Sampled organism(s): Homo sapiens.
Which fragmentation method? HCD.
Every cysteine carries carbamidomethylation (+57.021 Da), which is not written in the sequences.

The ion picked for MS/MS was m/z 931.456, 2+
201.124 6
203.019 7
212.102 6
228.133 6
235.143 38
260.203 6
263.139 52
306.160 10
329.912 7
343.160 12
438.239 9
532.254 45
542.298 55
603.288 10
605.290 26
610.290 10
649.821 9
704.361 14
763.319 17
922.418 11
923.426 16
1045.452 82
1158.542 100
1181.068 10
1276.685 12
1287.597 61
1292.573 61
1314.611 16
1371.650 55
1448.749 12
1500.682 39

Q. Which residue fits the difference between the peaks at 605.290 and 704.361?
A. Here the gap is 99.071, a match for valine (V) with its residue mass of 99.068.

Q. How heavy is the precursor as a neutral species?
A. Result 1860.897 Da; calc: (m/z − 1.00728) × 2.

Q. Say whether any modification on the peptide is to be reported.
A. Modifications to report: none.

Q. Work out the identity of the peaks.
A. y2 +MR at 306.160; y4 +PE at 532.254; y5 +A at 603.288; y6 +C at 763.319; y9 +NPA at 1045.452; y10 +L at 1158.542; y12 +GV at 1314.611; y13 +G at 1371.650; y14 +E at 1500.682; b2 +YV at 263.139; b6 at 605.290; b7 +V at 704.361; a2 at 235.143; int. NP at 212.102; int. LN at 228.133; int. VEGG at 343.160

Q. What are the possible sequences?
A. YVVEGGVLNPACAPEMR
Match probability: 99%

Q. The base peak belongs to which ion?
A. The m/z 1158.542 peak is y10, meaning the last 10 residues (LNPACAPEMR), charge 1+.

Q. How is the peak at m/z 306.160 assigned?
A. The ion y2 gives the peak at m/z 306.160; it corresponds to the last 2 residues (MR), charge 1+.

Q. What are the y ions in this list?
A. y2, y4, y5, y6, y9, y10, y12, y13 and y14.

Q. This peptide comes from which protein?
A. Ubiquitin thioesterase OTU1 (YOD1, Q5VVQ6), residues 167 to 183.